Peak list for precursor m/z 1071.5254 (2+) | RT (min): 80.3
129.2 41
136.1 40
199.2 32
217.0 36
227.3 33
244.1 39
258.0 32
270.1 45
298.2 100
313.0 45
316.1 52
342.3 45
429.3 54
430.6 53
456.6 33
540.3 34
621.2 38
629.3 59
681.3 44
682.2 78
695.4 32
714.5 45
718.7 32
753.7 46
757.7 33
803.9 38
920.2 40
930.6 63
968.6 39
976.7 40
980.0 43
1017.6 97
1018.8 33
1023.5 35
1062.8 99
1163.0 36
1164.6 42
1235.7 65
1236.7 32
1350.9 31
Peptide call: DTVLEAYDAFSPDMAGIAKK, probability 0.99
Precursor mass error: +0.5 ppm; Matched intensity: 49%; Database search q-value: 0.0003; Observed mass: 2141.036 Da; Order not shown by the fragments: D1-T2, E5-A6, P12-K20
Annotation: 136.1 is Y immonium; 199.2 is b2-H2O; 217.0 is b2; 298.2 is b3-H2O; 316.1 is b3; 429.3 is b4; 540.3 is b5-H2O; 629.3 is b6; 757.7 is y14++; 930.6 is y9; 1017.6 is y10; 1018.8 is y10 M+1; 1062.8 is prec-H2O++; 1164.6 is y11; 1235.7 is y12; 1236.7 is y12 M+1; 1350.9 is y13

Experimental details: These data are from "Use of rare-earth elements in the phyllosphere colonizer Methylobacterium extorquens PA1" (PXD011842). Organism: Methylorubrum extorquens PA1. Conditions of this sample: strain: PA1; material: bacterial cells. The proteins were cleaved with trypsin. Spectra were recorded on Orbitrap Fusion using HCD fragmentation. Fragment masses are of low resolution, good to about 0.5 m/z.